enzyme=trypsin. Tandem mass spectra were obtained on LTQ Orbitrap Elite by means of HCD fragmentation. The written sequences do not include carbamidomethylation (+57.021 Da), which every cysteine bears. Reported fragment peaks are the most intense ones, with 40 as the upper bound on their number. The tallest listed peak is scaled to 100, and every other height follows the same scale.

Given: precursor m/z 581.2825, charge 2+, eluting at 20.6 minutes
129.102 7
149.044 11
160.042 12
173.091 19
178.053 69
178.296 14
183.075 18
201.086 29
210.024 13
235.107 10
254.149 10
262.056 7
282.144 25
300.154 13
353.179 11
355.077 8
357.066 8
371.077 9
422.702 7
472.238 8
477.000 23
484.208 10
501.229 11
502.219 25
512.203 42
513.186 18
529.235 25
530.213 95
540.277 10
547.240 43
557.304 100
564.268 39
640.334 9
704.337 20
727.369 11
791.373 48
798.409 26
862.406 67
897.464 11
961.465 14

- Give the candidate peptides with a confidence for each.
  EAVASM[Oxidation]PGVER
Match probability: 0.99

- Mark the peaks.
  557.30 is y5, 704.34 is y6, 791.37 is y7, 862.41 is y8, 961.47 is y9, 201.09 is b2, 300.15 is b3, 540.28 is y5-NH3, 640.33 is y6-CH4SO, 727.37 is y7-CH4SO, 798.41 is y8-CH4SO, 422.70 is y8-H2O²⁺, 472.24 is y9-H2O²⁺, 183.08 is b2-H2O, 282.14 is b3-H2O, 353.18 is b4-H2O, 173.09 is a2, 254.15 is internal-PGV

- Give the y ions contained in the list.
  y5, y6, y7, y8 and y9.

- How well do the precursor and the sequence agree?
  Expected m/z 581.2821; deviation +0.8 ppm.

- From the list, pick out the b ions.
  b2 and b3.

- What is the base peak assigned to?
  At m/z 557.304 the ion is y5, which denotes the last 5 residues (PGVER), charge 1+.